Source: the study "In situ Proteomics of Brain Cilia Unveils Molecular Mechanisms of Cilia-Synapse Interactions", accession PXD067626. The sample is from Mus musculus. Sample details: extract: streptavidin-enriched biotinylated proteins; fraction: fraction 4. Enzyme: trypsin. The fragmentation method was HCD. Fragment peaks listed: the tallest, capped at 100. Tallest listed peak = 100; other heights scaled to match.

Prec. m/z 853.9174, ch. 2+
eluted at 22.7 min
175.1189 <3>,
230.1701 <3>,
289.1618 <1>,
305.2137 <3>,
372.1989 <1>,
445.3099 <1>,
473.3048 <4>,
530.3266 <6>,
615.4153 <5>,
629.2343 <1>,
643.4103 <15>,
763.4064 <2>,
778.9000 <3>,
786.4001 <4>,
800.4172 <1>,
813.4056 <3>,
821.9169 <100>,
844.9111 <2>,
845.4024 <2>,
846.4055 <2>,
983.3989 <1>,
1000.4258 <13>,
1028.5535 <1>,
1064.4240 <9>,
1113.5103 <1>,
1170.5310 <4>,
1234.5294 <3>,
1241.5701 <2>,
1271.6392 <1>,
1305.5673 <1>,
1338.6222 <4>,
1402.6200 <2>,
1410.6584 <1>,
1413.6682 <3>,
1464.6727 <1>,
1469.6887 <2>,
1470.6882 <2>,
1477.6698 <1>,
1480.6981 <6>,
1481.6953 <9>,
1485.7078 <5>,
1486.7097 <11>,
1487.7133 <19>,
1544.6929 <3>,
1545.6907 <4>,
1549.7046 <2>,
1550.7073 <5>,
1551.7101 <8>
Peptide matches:
#1 (tmtpro)-PAGLPC(cam)QNEM(ox)NR, probability 99%
Chemical formula: C63[13C]7H116N20[15N]2O23S2
Mass error: +0.1 ppm
Explained intensity: 62%
Cleavages seen: 8 of 11
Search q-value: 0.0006
Protein: Testican-1 (Spock1, Q62288)
Protein positions: 311-322
Organism: Mus musculus
Assignments: 821.9169: p-CH4SO 2+; 643.4103: b4; 1000.4258: y8-CH4SO; 1064.4240: y8; 530.3266: b3; 615.4153: a4; 473.3048: b2; 1170.5310: y10-CH4SO; 305.2137: intact tag; 1234.5294: y10; 175.1189: y1; 1241.5701: y11-CH4SO; 844.9111: p-H2O 2+; 845.4024: p-NH3 2+; 1271.6392: b9; 372.1989: y3-CH4SO; 289.1618: y2; 1113.5103: y9-CH4SO; 1028.5535: b7; 445.3099: a2; 1305.5673: y11